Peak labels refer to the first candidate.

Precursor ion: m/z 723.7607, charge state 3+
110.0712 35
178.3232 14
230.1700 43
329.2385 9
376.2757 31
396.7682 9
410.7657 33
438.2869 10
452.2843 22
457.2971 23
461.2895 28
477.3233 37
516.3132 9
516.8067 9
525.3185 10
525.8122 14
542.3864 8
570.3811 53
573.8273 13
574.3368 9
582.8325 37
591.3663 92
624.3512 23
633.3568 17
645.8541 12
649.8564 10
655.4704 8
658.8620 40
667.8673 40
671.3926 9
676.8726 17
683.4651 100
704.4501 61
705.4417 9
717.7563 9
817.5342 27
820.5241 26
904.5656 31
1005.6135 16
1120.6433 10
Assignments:
| m/z | ion |
|---|---|
| 376.2757 | y1 |
| 477.3233 | y2 |
| 591.3663 | y3 |
| 704.4501 | y4 |
| 817.5342 | y5 |
| 904.5656 | y6 |
| 1005.6135 | y7 |
| 1120.6433 | y8 |
| 329.2385 | b1 |
| 457.2971 | b2 |
| 570.3811 | b3 |
| 683.4651 | b4 |
| 820.5241 | b5 |
| 410.7657 | b5++ |
| 461.2895 | b6++ |
| 525.3185 | b7++ |
| 582.8325 | b8++ |
| 633.3568 | b9++ |
| 676.8726 | b10++ |
| 574.3368 | y3-NH3 |
| 452.2843 | b6-H2O++ |
| 516.3132 | b7-H2O++ |
| 516.8067 | b7-NH3++ |
| 573.8273 | b8-H2O++ |
| 624.3512 | b9-H2O++ |
| 667.8673 | b10-H2O++ |
| 542.3864 | a3 |
| 655.4704 | a4 |
| 717.7563 | precursor-H2O+++ |
| 110.0712 | H immonium |
| 230.1700 | intact tag |
Potential peptides:
* [+229.1629]-VQLLHTQN[+0.9840]TSLINTK[+229.1629]	very likely, 95%
* [+229.1629]-VQLLHTQ[+0.9840]NTSLINTK[+229.1629]	long shot, 5%
The peaks do not settle the modification site.
Calculated mass: 2168.2571 Da | Precursor error: +1.5 ppm | Matched intensity: 88% | Bonds covered: 14 of 14 | Measured neutral mass: 2168.260 Da

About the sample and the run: The biological material was derived from Mus musculus. The study asks how the natural compound Corylin delays aging in mice, using proteome, phosphoproteome and lysine acetylome profiling of quadriceps, kidney and liver from male and female mice. Young, aged, and aged Corylin-treated mice are compared, with samples multiplexed by TMT 10-plex labeling alongside a pooled reference channel. These runs are the phosphoproteome part. Recorded for this sample: strain: C57BL/6J; material: quadriceps muscle; extract: TiO2 phosphopeptide enrichment (acetyl-lysine flow-through); sex: male; mixed groups: young, aged, aged + Corylin, pooled reference. Proteolysis: trypsin. What were the spectra measured on? Orbitrap Fusion Lumos.